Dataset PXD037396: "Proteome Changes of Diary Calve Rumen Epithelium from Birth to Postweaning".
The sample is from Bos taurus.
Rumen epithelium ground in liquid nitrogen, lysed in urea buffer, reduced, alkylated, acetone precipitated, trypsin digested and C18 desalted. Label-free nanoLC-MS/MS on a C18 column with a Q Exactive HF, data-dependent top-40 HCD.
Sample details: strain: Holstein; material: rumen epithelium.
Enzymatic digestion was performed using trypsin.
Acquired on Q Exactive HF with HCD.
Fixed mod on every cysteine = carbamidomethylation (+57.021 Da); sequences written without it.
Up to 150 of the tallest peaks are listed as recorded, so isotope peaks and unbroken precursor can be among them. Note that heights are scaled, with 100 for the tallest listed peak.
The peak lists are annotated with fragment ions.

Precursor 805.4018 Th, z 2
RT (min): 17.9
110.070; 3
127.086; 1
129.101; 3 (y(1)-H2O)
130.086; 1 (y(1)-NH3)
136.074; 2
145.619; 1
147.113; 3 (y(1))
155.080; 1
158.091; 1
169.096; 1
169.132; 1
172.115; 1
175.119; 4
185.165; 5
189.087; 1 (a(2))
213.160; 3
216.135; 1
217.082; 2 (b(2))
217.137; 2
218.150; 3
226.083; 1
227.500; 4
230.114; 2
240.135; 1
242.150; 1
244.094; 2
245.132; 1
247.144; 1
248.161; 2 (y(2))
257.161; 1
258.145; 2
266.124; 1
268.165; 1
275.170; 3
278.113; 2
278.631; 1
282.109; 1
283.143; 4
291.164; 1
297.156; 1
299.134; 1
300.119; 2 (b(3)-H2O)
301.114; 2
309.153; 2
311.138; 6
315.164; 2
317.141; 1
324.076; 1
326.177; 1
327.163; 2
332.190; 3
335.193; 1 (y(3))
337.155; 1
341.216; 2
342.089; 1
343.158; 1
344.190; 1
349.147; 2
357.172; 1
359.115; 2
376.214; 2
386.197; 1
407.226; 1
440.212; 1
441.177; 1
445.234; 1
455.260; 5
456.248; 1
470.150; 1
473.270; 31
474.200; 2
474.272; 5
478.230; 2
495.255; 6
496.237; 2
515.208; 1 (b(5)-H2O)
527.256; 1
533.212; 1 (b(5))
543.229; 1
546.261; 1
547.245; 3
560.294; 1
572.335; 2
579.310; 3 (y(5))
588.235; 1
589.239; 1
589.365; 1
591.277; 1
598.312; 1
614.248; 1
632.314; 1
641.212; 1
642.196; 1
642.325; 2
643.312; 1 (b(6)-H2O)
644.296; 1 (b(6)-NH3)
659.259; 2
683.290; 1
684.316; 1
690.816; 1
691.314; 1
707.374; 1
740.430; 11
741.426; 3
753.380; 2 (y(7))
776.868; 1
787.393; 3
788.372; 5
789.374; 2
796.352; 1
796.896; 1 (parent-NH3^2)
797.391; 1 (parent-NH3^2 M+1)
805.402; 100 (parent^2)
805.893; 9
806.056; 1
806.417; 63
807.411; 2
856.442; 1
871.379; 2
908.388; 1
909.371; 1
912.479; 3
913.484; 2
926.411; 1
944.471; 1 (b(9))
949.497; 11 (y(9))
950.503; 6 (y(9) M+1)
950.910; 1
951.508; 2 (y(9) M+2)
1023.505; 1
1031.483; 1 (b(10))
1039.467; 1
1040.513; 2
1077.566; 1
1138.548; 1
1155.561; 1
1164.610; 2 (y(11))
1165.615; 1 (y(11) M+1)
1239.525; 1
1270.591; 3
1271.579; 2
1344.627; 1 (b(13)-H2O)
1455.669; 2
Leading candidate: DTTQSKPVSSPFSTK
Probability: 0.99
Explained intensity: 33%; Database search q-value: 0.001; Source protein: Nuclear pore complex protein Nup50 (NUP50, A0AAA9TU20); Species: Bos taurus; Neutral mass: 1608.789 Da; Order taken from the database: D1-T2, T3-Q4, P7-V8, P11-F12